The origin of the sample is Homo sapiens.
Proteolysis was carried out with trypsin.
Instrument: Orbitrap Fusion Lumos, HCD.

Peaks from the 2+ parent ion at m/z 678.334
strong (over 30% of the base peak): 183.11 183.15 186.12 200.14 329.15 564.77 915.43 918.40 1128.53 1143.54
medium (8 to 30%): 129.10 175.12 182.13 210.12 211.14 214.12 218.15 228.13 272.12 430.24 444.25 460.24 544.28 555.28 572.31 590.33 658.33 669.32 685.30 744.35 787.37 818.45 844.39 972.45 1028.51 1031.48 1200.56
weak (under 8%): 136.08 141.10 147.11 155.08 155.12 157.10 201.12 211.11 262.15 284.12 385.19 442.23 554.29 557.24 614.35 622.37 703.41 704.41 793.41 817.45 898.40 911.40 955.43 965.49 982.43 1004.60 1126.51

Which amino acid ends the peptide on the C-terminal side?
It is lysine (K).

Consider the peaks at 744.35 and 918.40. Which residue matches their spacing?
That is a gap of 174.05, so it matches cysteine (C) with propionamide (residue mass 174.05).

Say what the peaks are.
1128.53: y10; 200.14: a2; 918.40: y8; 564.77: y10 2+; 183.15: PI-CO internal; 228.13: b2; 744.35: y7; 444.25: y4; 1031.48: y9; 685.30: PIC[Propionamide]GDQ internal; 210.12: b2-H2O; 211.14: PI internal; 129.10: y1-H2O; 555.28: y5-NH3; 218.15: y2; 669.32: precursor-H2O 2+; 572.31: y5; 385.19: PIC[Propionamide] internal; 557.24: PIC[Propionamide]GD internal; 147.11: y1; 201.12: y2-NH3; 211.11: b2-NH3; 554.29: y5-H2O

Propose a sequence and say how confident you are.
QVPIC[Propionamide]GDQPEAK (0.90)

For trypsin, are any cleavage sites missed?
Zero.